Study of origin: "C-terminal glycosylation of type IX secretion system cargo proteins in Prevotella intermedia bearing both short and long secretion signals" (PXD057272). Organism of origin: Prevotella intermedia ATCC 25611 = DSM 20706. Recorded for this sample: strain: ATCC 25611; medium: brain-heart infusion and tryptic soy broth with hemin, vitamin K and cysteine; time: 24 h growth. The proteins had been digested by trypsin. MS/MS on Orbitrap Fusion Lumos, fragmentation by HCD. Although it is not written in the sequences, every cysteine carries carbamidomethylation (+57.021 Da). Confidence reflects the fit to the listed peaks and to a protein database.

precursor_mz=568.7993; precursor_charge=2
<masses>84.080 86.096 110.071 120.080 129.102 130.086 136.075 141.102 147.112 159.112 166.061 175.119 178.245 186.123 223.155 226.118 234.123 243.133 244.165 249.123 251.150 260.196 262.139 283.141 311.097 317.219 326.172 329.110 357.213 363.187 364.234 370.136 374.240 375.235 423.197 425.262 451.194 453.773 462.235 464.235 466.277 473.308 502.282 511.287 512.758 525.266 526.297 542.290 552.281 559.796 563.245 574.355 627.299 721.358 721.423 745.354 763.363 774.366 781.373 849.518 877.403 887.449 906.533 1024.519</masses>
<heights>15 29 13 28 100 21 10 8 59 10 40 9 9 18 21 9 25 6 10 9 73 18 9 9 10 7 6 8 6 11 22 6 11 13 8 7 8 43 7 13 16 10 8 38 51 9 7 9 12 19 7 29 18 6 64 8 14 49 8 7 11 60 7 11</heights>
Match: DN[+0.9840]GKFTVNIK (prob. 0.99)
Modified residues: deamidation on N2 | Intensity explained: 46% | Bonds covered: 9 of 9 | Observed mass: 1135.584 Da | Stretches of unproven order: none
Fragment matches:
m/z 147.112: y1
m/z 260.196: y2
m/z 374.240: y3
m/z 473.308: y4
m/z 574.355: y5
m/z 721.423: y6
m/z 849.518: y7
m/z 425.262: y7^2+
m/z 906.533: y8
m/z 453.773: y8^2+
m/z 511.287: y9^2+
m/z 563.245: b5
m/z 763.363: b7
m/z 877.403: b8
m/z 129.102: y1-18
m/z 130.086: y1-17
m/z 357.213: y3-17
m/z 502.282: y9-18^2+
m/z 745.354: b7-18
m/z 559.796: p-18^2+
m/z 462.235: internal FTVN
m/z 84.080: immonium K-17
m/z 86.096: immonium L/I
m/z 120.080: immonium F